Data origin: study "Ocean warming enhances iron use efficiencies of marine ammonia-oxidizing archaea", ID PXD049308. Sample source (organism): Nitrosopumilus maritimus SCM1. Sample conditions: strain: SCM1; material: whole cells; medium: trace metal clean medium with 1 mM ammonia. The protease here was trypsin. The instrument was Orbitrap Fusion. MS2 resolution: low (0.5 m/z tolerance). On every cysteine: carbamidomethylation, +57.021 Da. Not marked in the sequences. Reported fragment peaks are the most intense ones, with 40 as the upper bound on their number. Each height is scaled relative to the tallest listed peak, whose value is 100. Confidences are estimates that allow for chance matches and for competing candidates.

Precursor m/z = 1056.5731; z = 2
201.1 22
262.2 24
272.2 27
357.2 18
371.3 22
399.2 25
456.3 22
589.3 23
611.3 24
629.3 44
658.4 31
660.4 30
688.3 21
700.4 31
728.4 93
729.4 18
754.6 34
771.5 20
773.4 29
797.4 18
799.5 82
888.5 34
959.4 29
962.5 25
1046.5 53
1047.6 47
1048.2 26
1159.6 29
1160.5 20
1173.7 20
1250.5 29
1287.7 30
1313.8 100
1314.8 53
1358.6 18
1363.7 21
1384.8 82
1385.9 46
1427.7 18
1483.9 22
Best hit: GFMVGHVAPEAYVGGPIALVK - 60%; alternatively none of these - 40%
Observed mass: 2111.132 Da
Marked peaks:
- y13, 1313.8
- b7, 728.4
- b8, 799.5
- y14, 1384.8
- y13 M+1, 1314.8
- y14 M+1, 1385.9
- b6, 629.3
- y8, 754.6
- a7, 700.4
- b6-H2O, 611.3
- y15, 1483.9
- a8, 771.5
- b13, 1358.6
- b7 M+1, 729.4